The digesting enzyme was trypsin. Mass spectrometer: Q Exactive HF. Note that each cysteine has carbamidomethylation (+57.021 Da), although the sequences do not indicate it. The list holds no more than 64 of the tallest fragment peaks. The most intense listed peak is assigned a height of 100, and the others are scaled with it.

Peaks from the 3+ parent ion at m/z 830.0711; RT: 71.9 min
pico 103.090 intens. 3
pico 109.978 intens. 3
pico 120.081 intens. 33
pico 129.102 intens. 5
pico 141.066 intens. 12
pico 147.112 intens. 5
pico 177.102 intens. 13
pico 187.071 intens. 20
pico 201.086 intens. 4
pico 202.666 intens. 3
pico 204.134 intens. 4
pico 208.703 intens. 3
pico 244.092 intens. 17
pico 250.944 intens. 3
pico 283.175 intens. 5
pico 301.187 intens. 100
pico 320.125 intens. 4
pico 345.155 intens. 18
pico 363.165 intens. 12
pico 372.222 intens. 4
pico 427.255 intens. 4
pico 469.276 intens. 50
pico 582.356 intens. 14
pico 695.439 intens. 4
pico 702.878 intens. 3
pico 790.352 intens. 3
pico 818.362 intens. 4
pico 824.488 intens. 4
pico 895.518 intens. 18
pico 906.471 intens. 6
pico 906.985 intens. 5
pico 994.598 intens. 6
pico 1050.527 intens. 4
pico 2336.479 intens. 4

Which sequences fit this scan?
ADGFGDNPFYHCLVAEILPAPGK
Estimated probability: 0.99

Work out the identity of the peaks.
  120.08 imm(F)
  129.10 y1-H2O
  147.11 y1
  187.07 b2
  201.09 int. AE
  204.13 y2
  244.09 b3
  283.18 y6-NH3++
  301.19 y3
  320.13 int. DGF
  372.22 y4
  427.26 int. AEIL
  469.28 y5
  582.36 y6
  695.44 y7
  702.88 y13++
  818.36 int. PFYHCL
  824.49 y8
  895.52 y9
  906.47 y16++
  994.60 y10